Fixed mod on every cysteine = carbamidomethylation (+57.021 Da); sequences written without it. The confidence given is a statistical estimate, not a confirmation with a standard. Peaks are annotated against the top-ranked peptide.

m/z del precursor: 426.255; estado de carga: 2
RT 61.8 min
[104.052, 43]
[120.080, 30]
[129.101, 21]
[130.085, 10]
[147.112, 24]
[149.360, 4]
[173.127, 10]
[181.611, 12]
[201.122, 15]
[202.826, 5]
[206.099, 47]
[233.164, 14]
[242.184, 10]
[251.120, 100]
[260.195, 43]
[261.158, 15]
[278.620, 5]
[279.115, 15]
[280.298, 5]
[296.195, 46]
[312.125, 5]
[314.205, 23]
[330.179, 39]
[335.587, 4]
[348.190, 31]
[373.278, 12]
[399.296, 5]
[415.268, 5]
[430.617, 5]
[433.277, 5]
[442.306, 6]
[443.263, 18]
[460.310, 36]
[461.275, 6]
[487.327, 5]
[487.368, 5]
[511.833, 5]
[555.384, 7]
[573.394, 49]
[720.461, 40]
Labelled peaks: {"y1 +K": 147.11, "y2 +L": 260.20, "y3 +L": 373.28, "y4 +S": 460.31, "y5 +L": 573.39, "y6 +F": 720.46, "b2 +MF": 279.12, "y1-H2O": 129.10, "y1-NH3": 130.09, "y2-H2O": 242.18, "y5-H2O": 555.38, "a2": 251.12, "int. LS-CO": 173.13, "int. LS": 201.12, "int. FL-CO": 233.16, "int. FL": 261.16, "int. LSL-H2O": 296.20, "int. LSL": 314.21, "int. FLS-H2O": 330.18, "int. FLS": 348.19, "int. FLSL": 461.28, "imm. M": 104.05, "imm. F": 120.08}
Peptide: MFLSLLK
Match confidence: almost certain, 99%
Elemental formula: C41H70N8O9S
Order not shown by the fragments: none

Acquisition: Proteins were subjected to digestion with trypsin. Fragmentation: HCD; instrument: Orbitrap Fusion Lumos.